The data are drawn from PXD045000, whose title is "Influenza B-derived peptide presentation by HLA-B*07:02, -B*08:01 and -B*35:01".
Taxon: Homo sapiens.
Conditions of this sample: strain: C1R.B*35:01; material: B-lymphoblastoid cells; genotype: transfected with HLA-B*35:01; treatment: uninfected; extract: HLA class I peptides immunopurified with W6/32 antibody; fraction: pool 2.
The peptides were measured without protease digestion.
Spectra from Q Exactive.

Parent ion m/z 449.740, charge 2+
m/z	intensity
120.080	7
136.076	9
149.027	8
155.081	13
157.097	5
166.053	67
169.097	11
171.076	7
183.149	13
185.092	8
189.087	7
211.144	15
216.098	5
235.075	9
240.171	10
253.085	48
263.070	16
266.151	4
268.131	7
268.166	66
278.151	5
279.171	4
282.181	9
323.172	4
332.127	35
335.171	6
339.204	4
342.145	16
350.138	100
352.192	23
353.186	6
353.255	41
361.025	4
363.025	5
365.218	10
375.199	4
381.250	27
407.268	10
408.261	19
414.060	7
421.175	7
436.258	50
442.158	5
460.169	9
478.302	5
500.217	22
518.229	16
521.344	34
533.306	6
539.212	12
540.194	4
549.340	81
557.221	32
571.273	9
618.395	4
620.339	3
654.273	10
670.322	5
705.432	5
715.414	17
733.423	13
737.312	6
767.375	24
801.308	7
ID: LPGLPAPSM[Oxidation] (very high, 99%)
PTMs: oxidation on M9
Molecular formula: C40H67N9O12S
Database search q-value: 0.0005
Protein match: Protein SON (SON, P18583)
Location: 453-461
Taxon: Homo sapiens
Neutral mass: 897.465 Da
Fragment annotation:
y1 166.053
y2 253.085
y3 350.138
y4 421.175
y5 518.229
b2 211.144
b3 268.166
b4 381.250
b5 478.302
b6 549.340
b8 733.423
y2-CH4SO 189.087
y2-H2O 235.075
y3-H2O 332.127
y5-H2O 500.217
y7-H2O 670.322
y8-H2O 767.375
b8-H2O 715.414
a2 183.149
a3 240.171
a4 353.255
a6 521.344
a8 705.432
int. PG 155.081
int. PS-CO 157.097
int. PA 169.097
int. PS 185.092
int. PAP 266.151
int. LPA 282.181
int. GLPA 339.204
int. PGLP 365.218
int. PGLPA 436.258
int. PGLPAP 533.306